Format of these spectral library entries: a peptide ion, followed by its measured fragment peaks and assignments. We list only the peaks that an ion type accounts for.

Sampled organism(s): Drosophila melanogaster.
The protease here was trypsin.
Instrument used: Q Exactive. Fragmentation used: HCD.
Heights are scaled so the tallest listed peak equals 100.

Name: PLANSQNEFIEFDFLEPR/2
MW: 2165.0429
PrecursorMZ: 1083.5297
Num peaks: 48
175.119 16 y1
183.149 45 a2
211.144 40 b2
243.108 5 int(QN)
244.092 5 int(NE)
255.145 14 y2-17
272.171 100 y2
282.180 29 b3
396.225 21 b4
401.215 14 y3
465.246 6 b5-18
466.232 6 b5-17
483.256 9 b5
514.299 8 y4
593.303 5 b6-18
594.291 7 b6-17
611.316 8 b6
648.313 5 y10-17(2+)
661.366 58 y5
708.337 6 b7-17
725.351 6 b7
776.392 20 y6
833.390 9 y13-18(2+)
837.374 9 b8-17
854.402 8 b8
923.461 35 y7
984.449 6 b9-17
1001.469 7 b9
1034.493 5 y8-18
1035.484 6 y8-17
1052.504 62 y8
1075.018 10 precursor-17(2+)
1165.586 45 y9
1243.593 5 b11
1312.656 53 y10
1423.679 8 y11-18
1441.696 31 y11
1538.714 8 y12-17
1555.739 44 y12
1556.746 46 y12 M+1
1666.781 12 y13-17
1683.817 14 y13
1770.823 32 y14
1867.831 8 y15-17
1884.885 21 y15
1938.882 5 y16-17
1939.888 7 y16-17 M+1
1955.931 20 y16
Certainty: 0.99

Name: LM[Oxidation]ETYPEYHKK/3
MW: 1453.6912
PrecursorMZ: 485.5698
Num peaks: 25
102.056 9 immonium E
110.072 30 immonium H
129.102 37 y1-18
130.086 13 y1-17
136.076 100 immonium Y
147.113 18 y1
197.128 17 b2-64
261.127 17 b2
275.207 15 y2
288.170 6 y4(2+)
360.123 10 int(M[Oxidation]ET-18)
378.134 8 int(M[Oxidation]ET)
390.167 10 b3
401.216 27 y6(2+)
412.266 18 y3
429.224 8 int(YHK)
473.206 7 b4-18
491.216 9 b4
527.223 9 int(PEYH)
575.330 21 y4
590.282 9 b5-64
655.319 16 int(PEYHK)
704.373 12 y5
801.425 58 y6
964.486 10 y7
Certainty: 0.99

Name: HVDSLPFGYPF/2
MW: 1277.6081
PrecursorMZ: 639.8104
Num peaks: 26
110.071 16 immonium H
120.081 12 immonium F
136.076 26 immonium Y
166.086 2 y1
201.123 3 int(SL)
209.139 6 a2
237.135 10 b2
245.129 3 y2-18
263.138 100 y2
302.152 4 int(PFG)
325.168 2 b6(2+)
334.150 3 b3-18
352.161 5 b3
421.183 5 b4-18
426.201 1 y3
439.188 4 b4
465.210 2 y4-18
524.283 6 a5
534.267 13 b5-18
552.277 13 b5
825.419 2 a8
835.411 3 b8-18
853.417 7 b8
988.482 5 a9
998.477 3 b9-18
1016.474 5 b9
Certainty: 0.99

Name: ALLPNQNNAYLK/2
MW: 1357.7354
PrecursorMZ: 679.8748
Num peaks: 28
101.071 5 immonium Q
129.102 41 y1-18
130.086 19 y1-17
136.076 45 immonium Y
147.113 37 y1
157.133 96 a2
184.108 10 int(PN-28)
185.128 100 b2
212.103 25 int(PN)
260.196 17 y2
300.129 5 int(NNA)
340.161 16 int(PNQ)
423.259 9 y3
454.203 7 int(PNQN)
494.297 7 y4
522.758 12 y9-17(2+)
531.271 67 y9(2+)
568.242 7 int(PNQNN)
587.815 7 y10(2+)
608.344 7 y5
639.283 15 int(PNQNNA)
722.383 18 y6
833.417 11 y7-17
850.440 19 y7
947.456 6 y8-17
964.484 34 y8
1044.506 10 y9-17
1061.536 78 y9
Certainty: 0.99